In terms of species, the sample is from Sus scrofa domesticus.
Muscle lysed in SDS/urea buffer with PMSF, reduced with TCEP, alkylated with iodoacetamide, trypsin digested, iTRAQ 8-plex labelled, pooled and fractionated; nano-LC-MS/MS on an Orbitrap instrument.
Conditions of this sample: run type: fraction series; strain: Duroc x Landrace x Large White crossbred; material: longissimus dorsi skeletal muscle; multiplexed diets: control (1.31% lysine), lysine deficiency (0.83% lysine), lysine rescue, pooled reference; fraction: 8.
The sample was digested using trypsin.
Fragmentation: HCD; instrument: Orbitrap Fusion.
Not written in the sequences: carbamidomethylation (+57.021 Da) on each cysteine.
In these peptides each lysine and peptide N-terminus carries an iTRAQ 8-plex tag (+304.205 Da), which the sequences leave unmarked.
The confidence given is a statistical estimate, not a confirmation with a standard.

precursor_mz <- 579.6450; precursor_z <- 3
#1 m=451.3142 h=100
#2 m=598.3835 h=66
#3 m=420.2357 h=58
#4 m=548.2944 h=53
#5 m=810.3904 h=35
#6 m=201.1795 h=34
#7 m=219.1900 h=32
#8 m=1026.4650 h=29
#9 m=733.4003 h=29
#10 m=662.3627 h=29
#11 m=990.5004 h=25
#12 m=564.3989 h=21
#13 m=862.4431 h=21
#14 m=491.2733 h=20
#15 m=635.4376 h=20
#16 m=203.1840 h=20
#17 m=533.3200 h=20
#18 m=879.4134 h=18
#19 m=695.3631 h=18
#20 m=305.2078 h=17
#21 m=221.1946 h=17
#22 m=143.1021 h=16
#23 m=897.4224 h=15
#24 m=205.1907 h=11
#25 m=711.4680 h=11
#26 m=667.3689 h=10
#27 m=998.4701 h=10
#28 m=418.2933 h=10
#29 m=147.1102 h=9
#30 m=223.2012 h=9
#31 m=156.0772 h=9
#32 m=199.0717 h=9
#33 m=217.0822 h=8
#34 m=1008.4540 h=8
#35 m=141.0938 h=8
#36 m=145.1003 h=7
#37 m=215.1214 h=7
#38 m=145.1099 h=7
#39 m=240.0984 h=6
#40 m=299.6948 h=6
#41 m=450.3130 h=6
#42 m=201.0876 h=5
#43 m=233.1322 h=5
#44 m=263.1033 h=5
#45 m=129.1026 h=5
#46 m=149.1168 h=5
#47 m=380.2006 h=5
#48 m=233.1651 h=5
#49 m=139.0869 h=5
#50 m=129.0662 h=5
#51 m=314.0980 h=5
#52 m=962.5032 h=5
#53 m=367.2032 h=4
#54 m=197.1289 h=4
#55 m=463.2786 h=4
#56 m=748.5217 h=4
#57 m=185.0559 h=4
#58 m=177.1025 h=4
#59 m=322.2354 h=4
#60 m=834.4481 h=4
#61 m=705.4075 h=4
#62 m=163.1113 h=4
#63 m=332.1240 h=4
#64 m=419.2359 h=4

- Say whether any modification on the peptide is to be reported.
  The answer is no.

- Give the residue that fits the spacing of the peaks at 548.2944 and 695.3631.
  The residue matching the gap of 147.0687 is phenylalanine (F), residue mass 147.0684.

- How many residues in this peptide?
  10 residues.

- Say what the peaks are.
  y1 +K at 451.3142, y2 +F at 598.3835, y2^2 at 299.6948, y3 +I at 711.4680, b1 +D at 420.2357, b2 +A at 491.2733, b3 +G at 548.2944, b4 +F at 695.3631, b5 +D at 810.3904, b6 +S at 897.4224, b7 +E at 1026.4650, b6-H2O at 879.4134, b7-H2O at 1008.4540, a2 at 463.2786, a4 at 667.3689, a7 at 998.4701, int. AG at 129.0662, int. SE-H2O at 199.0717, int. SE at 217.0822, int. FD at 263.1033

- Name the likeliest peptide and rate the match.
  DAGFDSEIFK
Probability correct: 99%

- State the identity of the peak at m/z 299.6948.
  m/z 299.6948 corresponds to y2^2, i.e. the last 2 residues (FK), charge 2+.

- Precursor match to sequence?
  Since the calculated m/z is 579.6487, the error works out to -6.4 ppm.

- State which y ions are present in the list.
  y1, y2 and y3.

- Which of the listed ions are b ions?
  b1, b2, b3, b4, b5, b6 and b7.